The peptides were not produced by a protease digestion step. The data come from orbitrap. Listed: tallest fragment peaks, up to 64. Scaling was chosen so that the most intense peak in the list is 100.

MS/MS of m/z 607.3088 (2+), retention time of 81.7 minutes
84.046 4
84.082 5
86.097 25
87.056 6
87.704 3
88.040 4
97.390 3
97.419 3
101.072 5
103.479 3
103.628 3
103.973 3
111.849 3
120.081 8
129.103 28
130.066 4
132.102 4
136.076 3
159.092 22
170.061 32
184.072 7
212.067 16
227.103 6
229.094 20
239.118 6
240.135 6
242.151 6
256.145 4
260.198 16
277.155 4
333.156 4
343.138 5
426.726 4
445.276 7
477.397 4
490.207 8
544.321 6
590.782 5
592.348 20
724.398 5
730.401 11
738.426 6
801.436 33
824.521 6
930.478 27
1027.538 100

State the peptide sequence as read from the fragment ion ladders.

Taking the precursor at m/z 607.3088 with its charge of 2+, we get a neutral mass of 1212.603 Da.

From a start of water plus a proton (19.018), the y ions read from the C-terminal end:
y1 132.102: +113.084 = L/I
y? 544.321: +412.219 = a gap, not read here
y? 730.401: +186.080 = W
y? 801.436: +71.035 = A
y? 930.478: +129.042 = E
y? 1027.538: +97.060 = P
Subtracting the last y ion from MH+: 186.07 = W

These steps get as far as WPEAW<412.219>L, leaving the gaps open. Each L may be isoleucine.

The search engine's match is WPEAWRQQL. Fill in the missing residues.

The gap of 412.219 is RQQ, calculated 412.218.
The whole peptide comes to 1212.604 Da, against 1212.603 measured.

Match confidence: secure
Labelled peaks: {"Imm-E-H2O": 84.046, "Imm-L/I": 86.097, "Imm-Q": 101.072, "y1+": 132.102, "Imm-W": 159.092, "int. PE": 227.103, "y2-H2O+": 242.151, "a2+": 256.145, "y4+": 544.321, "y5+": 730.401, "y6+": 801.436, "y7+": 930.478, "y8+": 1027.538}